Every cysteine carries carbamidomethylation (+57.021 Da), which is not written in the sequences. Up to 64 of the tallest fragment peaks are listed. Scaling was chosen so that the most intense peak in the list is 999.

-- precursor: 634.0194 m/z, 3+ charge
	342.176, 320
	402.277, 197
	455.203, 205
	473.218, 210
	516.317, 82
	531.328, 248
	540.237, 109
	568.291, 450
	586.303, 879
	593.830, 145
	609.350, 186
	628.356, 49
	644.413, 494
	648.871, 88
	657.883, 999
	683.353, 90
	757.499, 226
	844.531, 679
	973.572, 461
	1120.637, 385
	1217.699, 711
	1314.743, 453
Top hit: HSFTIPPFESLIEVRK (99%)
Mods: none; Mass error: +5.8 ppm; Bonds covered: 9 of 15; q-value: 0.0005; Measured neutral mass: 1899.036 Da; Order taken from the database: H1-T4, E13-K16
Fragment assignments:
	342.176, 320 b6^2
	402.277, 197 ?
	455.203, 205 b4-H2O
	473.218, 210 b4
	516.317, 82 ?
	531.328, 248 y4
	540.237, 109 ?
	568.291, 450 b5-H2O
	586.303, 879 b5
	593.830, 145 ?
	609.350, 186 y10^2
	628.356, 49 ?
	644.413, 494 y5
	648.871, 88 y11-H2O^2
	657.883, 999 y11^2
	683.353, 90 b6
	757.499, 226 y6
	844.531, 679 y7
	973.572, 461 y8
	1120.637, 385 y9
	1217.699, 711 y10
	1314.743, 453 y11

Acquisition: Organism of origin: Arabidopsis thaliana. Thylakoids pelleted from leaf homogenate; plastoglobules released by sonication and floated on sucrose, lyophilized; SDS-PAGE, lanes cut into 7 or 9 slices, in-gel trypsin digestion; label-free nano-LC-MS/MS on Q Exactive. Sample details: strain: Col-0; time: 2.5 weeks growth; medium: soil, 16 hour photoperiod. The peptides come from proteins digested with trypsin. The instrument in this experiment was Q Exactive.